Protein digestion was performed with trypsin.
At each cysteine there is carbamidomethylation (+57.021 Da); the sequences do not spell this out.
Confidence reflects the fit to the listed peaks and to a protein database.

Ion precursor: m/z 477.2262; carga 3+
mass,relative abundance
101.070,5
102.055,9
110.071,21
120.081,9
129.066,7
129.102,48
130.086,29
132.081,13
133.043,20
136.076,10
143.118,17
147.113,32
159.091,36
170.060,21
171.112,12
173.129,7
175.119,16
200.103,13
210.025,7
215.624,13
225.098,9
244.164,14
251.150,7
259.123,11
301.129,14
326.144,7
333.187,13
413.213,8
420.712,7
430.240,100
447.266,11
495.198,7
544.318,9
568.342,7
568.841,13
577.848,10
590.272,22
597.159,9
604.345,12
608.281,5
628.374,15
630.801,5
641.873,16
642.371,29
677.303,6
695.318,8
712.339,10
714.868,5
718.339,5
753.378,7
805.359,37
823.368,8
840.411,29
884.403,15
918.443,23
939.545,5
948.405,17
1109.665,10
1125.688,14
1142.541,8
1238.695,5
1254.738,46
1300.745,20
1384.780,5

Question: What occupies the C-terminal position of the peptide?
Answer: R, that is, arginine.

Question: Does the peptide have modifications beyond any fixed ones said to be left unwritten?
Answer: No, there is none to report.

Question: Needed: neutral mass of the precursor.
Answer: 1428.657 Da; that is (m/z − 1.00728) times 3.

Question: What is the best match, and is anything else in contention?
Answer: WTSHLSQCPGTR (0.99)

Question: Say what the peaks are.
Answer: 101.070 Imm-Q, 110.071 Imm-H, 133.043 Imm-C(cam), 159.091 Imm-W, 175.119 y1, 215.624 y4(2+), 326.144 TSH internal, 333.187 y3, 413.213 y4-NH3, 420.712 b7(2+), 430.240 y4, 590.272 y5, 712.339 b6, 718.339 y6, 805.359 y7, 823.368 b7-NH3, 840.411 b7, 918.443 y8, 1142.541 y10

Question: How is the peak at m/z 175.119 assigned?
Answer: The peak at m/z 175.119 is y1: the last residue (R), charge 1+.